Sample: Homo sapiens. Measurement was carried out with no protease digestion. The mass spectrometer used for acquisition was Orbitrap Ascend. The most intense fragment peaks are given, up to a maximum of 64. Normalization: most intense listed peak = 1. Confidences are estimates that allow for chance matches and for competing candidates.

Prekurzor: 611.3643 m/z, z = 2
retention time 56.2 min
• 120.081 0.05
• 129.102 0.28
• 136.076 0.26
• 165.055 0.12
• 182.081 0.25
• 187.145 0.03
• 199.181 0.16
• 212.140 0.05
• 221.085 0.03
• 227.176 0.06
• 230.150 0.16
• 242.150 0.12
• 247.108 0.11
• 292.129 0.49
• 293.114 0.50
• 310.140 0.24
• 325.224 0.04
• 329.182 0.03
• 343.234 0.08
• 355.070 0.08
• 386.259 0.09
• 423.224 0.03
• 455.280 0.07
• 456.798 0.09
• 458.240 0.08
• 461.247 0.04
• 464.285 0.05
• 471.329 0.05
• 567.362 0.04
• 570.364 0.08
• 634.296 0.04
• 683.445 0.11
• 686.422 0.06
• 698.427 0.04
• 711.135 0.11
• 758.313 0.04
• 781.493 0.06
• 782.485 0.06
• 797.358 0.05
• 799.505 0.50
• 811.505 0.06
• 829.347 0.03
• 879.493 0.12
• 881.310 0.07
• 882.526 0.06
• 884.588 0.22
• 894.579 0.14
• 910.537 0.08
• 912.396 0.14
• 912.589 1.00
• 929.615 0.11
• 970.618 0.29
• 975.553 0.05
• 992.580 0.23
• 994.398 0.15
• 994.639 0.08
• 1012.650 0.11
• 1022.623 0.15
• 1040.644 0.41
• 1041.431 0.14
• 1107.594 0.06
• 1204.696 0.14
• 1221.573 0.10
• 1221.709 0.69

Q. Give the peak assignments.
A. 136.076 Y immonium, 182.081 y1, 199.181 internal LI-28, 212.140 b2-18, 227.176 internal LI, 230.150 b2, 242.150 internal IQ, 292.129 y2-18, 293.114 y2-17, 310.140 y2, 325.224 b3-18, 329.182 internal NTL, 343.234 b3, 423.224 y3, 456.798 b8^2+, 471.329 b4, 567.362 b5-18, 686.422 b6, 781.493 b7-18, 782.485 b7-17, 799.505 b7, 879.493 y7, 884.588 a8, 894.579 b8-18, 912.589 b8, 975.553 y8-17, 992.580 y8, 1012.650 a9, 1040.644 b9

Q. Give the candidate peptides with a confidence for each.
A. TKLKNTLIQY
Estimated confidence: very high, 99%
Lower-ranked matches: none in contention

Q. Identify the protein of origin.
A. StAR-related lipid transfer protein 4 (STARD4, Q96DR4), residues 12 to 21.

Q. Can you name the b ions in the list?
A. b2, b3, b4, b6, b7, b8 and b9.

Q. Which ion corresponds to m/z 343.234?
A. m/z: 343.234 | Ion: b3 | Description: the first 3 residues (TKL), charge 1+

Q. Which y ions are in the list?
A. y1, y2, y3, y7 and y8.